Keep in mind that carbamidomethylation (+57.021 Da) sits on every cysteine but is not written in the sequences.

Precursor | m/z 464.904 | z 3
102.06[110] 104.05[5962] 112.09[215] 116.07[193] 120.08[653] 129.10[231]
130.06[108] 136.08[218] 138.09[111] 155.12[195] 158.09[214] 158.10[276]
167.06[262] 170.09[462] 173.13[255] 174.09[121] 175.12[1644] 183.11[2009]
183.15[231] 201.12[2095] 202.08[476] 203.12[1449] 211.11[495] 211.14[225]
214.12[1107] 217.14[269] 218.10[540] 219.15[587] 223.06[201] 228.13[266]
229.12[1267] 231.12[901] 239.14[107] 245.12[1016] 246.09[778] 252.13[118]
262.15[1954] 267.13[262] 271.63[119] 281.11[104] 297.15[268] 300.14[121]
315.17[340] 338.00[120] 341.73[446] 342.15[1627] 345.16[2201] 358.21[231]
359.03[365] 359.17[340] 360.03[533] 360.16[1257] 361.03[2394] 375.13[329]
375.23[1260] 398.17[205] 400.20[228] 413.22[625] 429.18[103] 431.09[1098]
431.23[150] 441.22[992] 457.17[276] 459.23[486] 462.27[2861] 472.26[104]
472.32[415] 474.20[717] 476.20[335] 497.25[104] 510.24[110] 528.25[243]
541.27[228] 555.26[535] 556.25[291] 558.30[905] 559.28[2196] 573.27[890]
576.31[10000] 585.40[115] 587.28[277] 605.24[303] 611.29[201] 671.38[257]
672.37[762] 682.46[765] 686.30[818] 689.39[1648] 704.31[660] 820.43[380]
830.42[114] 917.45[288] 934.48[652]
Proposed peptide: EVMVNMLNSLSR (prob. 0.99)
PTMs: none
Formula: C57H101N17O19S2
Monoisotopic mass: 1391.6901 Da
Matched intensity: 75%
Bond coverage: 10 of 11
Precursor neutral mass: 1391.690 Da
Residues whose order the peaks leave open: E1-V2
Fragment annotation: 175.12: y1, 262.15: y2, 375.23: y3, 462.27: y4, 576.31: y5, 689.39: y6, 820.43: y7, 934.48: y8, 229.12: b2, 360.16: b3, 459.23: b4, 573.27: b5, 704.31: b6, 158.09: y1-NH3, 245.12: y2-NH3, 358.21: y3-NH3, 558.30: y5-H2O, 559.28: y5-NH3, 671.38: y6-H2O, 672.37: y6-NH3, 917.45: y8-NH3, 211.11: b2-H2O, 342.15: b3-H2O, 441.22: b4-H2O, 555.26: b5-H2O, 556.25: b5-NH3, 686.30: b6-H2O, 102.06: a1, 201.12: a2, 431.23: a4, 174.09: internal NS-CO, 202.08: internal NS, 203.12: internal VM-CO, 214.12: internal VN, 218.10: internal NM-CO, 228.13: internal LN, 231.12: internal VM, 246.09: internal NM, 297.15: internal LNS-H2O, 315.17: internal LNS, 345.16: internal MVN, 359.17: internal NML, 476.20: internal MVNM, 104.05: immonium M, 112.09: immonium R-NH3

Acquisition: Species of origin: Homo sapiens. Experimental condition: material: ejaculated spermatozoa. The protease here was trypsin. Fragmentation technique: HCD.